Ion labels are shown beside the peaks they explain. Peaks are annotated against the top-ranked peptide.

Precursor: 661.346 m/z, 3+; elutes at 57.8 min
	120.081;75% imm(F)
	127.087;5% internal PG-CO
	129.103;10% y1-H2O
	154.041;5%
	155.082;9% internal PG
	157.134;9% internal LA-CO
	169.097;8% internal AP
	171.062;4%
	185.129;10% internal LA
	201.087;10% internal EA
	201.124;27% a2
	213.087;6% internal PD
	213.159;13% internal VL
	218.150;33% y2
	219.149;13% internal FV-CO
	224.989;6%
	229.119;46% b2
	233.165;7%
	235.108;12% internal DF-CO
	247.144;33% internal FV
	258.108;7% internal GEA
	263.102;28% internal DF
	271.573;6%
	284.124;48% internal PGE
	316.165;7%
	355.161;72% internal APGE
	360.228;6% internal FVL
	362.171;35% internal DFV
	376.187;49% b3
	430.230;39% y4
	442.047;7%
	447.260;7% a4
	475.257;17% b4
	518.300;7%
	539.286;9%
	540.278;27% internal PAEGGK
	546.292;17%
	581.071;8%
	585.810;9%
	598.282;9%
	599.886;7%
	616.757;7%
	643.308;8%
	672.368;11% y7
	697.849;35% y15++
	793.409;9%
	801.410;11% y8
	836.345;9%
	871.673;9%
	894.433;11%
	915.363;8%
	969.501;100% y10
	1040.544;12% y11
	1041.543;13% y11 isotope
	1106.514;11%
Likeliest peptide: IDFVLAPGEAPAEGGKPDAK (99%)
Mods: none
Elemental formula: C89H140N22O29
Calculated monoisotopic mass: 1981.0157 Da
Matched intensity: 82%
Backbone bonds with an ion: 10 of 19
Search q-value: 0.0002
Species: Candidatus Thiodictyon
Neutral mass: 1981.016 Da
Stretches of unproven order: I1-D2, A6-E9, P11-A12, G14-K16, P17-D18, A19-K20

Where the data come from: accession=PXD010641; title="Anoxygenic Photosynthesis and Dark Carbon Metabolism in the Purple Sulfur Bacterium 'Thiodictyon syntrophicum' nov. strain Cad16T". In terms of species, the sample is from Candidatus Thiodictyon syntrophicum str. Cad16. Conditions of this sample: strain: Cad16T; genome: GCA_002813775.1; material: cells from in situ dialysis bag culture; medium: autotrophic Pfennig's medium II; setting: Lake Cadagno chemocline, in situ. The peptides come from proteins digested with trypsin. Spectra were acquired by HCD fragmentation; the instrument was Q Exactive.